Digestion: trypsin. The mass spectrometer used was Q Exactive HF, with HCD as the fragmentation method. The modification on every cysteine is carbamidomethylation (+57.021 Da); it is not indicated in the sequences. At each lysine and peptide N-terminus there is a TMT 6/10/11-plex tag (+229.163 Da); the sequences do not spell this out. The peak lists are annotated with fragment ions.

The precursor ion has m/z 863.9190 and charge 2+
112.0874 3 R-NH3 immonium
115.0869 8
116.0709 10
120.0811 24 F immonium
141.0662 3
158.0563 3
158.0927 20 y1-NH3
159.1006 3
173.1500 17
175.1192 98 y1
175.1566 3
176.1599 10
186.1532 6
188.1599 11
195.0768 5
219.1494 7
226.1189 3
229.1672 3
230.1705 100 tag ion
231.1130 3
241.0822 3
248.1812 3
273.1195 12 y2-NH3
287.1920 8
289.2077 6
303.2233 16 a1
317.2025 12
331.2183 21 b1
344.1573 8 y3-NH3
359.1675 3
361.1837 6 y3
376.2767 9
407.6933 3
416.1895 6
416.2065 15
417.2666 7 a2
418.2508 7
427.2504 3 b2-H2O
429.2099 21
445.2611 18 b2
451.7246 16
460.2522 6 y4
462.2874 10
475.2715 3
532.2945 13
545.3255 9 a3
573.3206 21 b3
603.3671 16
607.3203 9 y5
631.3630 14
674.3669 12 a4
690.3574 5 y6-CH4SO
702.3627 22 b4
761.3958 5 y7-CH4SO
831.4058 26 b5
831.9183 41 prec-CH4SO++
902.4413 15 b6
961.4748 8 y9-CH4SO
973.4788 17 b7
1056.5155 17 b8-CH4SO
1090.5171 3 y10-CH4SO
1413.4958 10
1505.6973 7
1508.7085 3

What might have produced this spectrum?
TNQEEAAM(ox)FVADR
Probability correct: 99%
Could also be: none

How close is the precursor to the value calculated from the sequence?
With a calculated m/z of 863.9170, the error comes to +2.3 ppm.

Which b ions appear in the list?
b1, b2, b3, b4, b5, b6 and b7.